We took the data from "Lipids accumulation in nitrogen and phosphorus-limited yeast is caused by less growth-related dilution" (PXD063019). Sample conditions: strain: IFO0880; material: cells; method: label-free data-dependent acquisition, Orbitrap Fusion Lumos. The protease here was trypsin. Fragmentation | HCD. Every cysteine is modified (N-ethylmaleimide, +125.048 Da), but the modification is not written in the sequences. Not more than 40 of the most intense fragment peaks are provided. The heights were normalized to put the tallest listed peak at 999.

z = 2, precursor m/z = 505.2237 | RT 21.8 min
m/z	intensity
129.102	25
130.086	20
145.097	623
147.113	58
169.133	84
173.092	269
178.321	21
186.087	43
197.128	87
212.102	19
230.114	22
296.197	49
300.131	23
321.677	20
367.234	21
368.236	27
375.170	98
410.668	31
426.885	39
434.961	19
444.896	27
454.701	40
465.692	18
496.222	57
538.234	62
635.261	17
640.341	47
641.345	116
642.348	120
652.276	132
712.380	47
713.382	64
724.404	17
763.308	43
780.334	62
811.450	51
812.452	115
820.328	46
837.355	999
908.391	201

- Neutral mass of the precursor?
  It is 1008.433 Da, since (m/z − 1.00728) × 2 gives that value.

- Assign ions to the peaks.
  y1 +K	147.113
y2 +C	375.170
y3 +Y	538.234
y4 +N	652.276
y5 +Q	780.334
y6 +G	837.355
y7 +A	908.391
y7++	454.701
b2 +TA	173.092
b3 +G	230.114
y1-H2O	129.102
y1-NH3	130.086
y5-NH3	763.308
y6-NH3	820.328
y6-NH3++	410.668
b3-H2O	212.102
a2	145.097
parent-H2O++	496.222
internal-GQ	186.087
internal-GQN	300.131

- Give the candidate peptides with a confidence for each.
  * TAGQNYCK, probability 99%

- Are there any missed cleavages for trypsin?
  Count: 0.

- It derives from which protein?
  ERO1-like protein beta (Rt10032_c04g2100, A0A511KCI4, Rhodotorula toruloides), residues 57 to 64; the same sequence is also encoded elsewhere (other genes: 2).

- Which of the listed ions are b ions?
  b2 and b3.

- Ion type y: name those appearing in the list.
  y1, y2, y3, y4, y5, y6 and y7.